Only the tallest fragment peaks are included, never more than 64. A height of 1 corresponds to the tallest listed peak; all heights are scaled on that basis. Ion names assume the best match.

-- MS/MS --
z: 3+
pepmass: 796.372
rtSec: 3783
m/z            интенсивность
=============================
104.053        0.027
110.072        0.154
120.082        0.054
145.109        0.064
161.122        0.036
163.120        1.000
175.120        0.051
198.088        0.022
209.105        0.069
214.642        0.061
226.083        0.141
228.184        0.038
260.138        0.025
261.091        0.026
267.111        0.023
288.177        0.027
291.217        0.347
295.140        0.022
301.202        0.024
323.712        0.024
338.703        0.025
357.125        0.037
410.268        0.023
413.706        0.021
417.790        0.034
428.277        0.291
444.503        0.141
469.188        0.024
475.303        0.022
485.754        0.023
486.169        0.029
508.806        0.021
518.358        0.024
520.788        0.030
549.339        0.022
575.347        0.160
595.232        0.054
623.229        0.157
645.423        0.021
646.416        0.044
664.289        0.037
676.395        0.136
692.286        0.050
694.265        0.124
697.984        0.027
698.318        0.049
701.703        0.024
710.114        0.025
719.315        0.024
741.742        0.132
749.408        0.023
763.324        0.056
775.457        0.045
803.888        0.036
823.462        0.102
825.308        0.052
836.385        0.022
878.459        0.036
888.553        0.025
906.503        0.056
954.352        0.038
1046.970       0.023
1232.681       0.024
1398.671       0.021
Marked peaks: 291.217 [y1] | 428.277 [y2] | 214.642 [y2++] | 575.347 [y3] | 288.177 [y3++] | 676.395 [y4] | 338.703 [y4++] | 823.462 [y5] | 485.754 [y6++] | 410.268 [y2-H2O] | 906.503 [y6-CH4SO] | 1398.671 [y10-CH4SO] | 836.385 [b6-H2O] | 301.202 [a2] | 469.188 [int MEHA] | 104.053 [Imm-M] | 110.072 [Imm-H] | 120.082 [Imm-F] | 145.109 [whole tag]
Top hit: (+144.10)-PSQMEHAMETMM(+15.99)FTFHK(+144.10) [tentative, 45%]; alternatively (+144.10)-PSQMEHAMETM(+15.99)MFTFHK(+144.10) [doubtful, 15%]; alternatively (+144.10)-PSQMEHAM(+15.99)ETMMFTFHK(+144.10) [doubtful, 15%]; alternatively (+144.10)-PSQM(+15.99)EHAMETMMFTFHK(+144.10) [doubtful, 15%]
Positional isomers that this scan does not fully resolve.
Species: Homo sapiens

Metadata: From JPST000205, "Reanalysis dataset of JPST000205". organism=Homo sapiens. Sample conditions: strain: HCT116; material: cells; health: colorectal cancer; itraq mix: metastatic clone (116, 117) vs non-metastatic parent clone (114, 115). Digestion enzyme: trypsin. MS instrument: LTQ Orbitrap Velos.